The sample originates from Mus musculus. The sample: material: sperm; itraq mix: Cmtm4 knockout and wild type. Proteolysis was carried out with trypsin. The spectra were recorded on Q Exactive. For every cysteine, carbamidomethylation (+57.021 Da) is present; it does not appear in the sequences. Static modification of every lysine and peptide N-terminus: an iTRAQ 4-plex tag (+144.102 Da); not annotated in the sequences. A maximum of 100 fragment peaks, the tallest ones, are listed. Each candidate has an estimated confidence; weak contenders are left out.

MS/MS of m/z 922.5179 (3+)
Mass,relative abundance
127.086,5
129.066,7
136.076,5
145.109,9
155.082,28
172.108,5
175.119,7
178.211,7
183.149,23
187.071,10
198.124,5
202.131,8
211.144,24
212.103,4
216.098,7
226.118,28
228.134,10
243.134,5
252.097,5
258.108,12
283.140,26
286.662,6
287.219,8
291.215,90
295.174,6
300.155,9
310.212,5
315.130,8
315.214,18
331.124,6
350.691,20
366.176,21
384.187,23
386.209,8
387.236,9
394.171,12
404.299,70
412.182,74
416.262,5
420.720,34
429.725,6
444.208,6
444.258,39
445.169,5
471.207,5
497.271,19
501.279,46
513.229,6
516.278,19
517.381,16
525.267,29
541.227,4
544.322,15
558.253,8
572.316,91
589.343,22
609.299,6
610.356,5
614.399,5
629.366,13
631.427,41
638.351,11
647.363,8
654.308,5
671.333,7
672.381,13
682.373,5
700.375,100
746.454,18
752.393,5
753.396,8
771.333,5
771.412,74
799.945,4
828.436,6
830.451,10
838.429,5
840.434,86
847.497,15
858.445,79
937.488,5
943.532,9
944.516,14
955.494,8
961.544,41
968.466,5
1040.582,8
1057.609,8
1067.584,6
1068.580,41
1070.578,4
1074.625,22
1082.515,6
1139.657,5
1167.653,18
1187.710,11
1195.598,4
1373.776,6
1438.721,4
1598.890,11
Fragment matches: 291.215 is y1, 404.299 is y2, 517.381 is y3, 631.427 is y4, 746.454 is y5, 847.497 is y6, 961.544 is y7, 1074.625 is y8, 1187.710 is y9, 1373.776 is y11, 1598.890 is y14, 799.945 is y14++, 202.131 is b1, 315.214 is b2, 444.258 is b3, 501.279 is b4, 572.316 is b5, 700.375 is b6, 771.412 is b7, 858.445 is b8, 955.494 is b9, 1068.580 is b10, 1167.653 is b11, 614.399 is y4-NH3, 943.532 is y7-H2O, 944.516 is y7-NH3, 1057.609 is y8-NH3, 753.396 is b7-H2O, 840.434 is b8-H2O, 937.488 is b9-H2O, 287.219 is a2, 416.262 is a3, 544.322 is a5, 672.381 is a6, 830.451 is a8, 1040.582 is a10, 1139.657 is a11, 127.086 is int(PG-CO), 129.066 is int(GA), 155.082 is int(PG), 183.149 is int(PL-CO), 187.071 is int(EG), 211.144 is int(PL), 216.098 is int(NT), 226.118 is int(PGA), 228.134 is int(IN), 243.134 is int(IE), 258.108 is int(EGA), 283.140 is int(PGAG), 300.155 is int(IEG), 310.212 is int(PLV), 315.130 is int(GAGE), 331.124 is int(NTD), 384.187 is int(QASP), 412.182 is int(PGAGE), 444.208 is int(INTD), 445.169 is int(NTDN), 525.267 is int(PGAGEI), 145.109 is cleaved tag
Shortlist: {"GIEGAQASPLVPGAGEIINTDNIIK": "confident"}
Theoretical neutral mass: 2764.5214 Da; Precursor mass error: +3.8 ppm; Bonds covered: 21 of 24; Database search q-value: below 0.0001; Organism: Mus musculus; Order not fixed by the main ion series: P12-A14, G15-E16